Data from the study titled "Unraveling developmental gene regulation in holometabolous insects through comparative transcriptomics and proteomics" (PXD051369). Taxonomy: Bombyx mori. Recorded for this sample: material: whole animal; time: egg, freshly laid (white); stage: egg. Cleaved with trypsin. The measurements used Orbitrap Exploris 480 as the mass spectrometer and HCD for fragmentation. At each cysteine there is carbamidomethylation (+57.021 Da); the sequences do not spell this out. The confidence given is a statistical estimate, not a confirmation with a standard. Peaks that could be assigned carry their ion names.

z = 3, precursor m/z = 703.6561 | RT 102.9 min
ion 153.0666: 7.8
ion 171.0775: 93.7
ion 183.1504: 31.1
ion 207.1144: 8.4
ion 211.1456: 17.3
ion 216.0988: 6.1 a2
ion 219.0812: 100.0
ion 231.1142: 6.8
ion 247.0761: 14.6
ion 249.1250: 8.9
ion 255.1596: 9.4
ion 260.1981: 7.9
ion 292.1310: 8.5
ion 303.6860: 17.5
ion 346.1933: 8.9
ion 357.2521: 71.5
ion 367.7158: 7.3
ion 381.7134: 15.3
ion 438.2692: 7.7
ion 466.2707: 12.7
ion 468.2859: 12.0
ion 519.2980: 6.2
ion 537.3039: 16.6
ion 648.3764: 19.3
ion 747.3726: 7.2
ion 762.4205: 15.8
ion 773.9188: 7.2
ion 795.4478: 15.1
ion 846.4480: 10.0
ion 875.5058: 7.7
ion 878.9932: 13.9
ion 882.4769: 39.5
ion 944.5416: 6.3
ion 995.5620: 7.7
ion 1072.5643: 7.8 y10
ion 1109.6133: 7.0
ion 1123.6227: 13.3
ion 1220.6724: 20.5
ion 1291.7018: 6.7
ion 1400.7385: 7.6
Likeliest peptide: NEDGDMEVFPAFHAAPFSK, weak
Observed mass: 2107.946 Da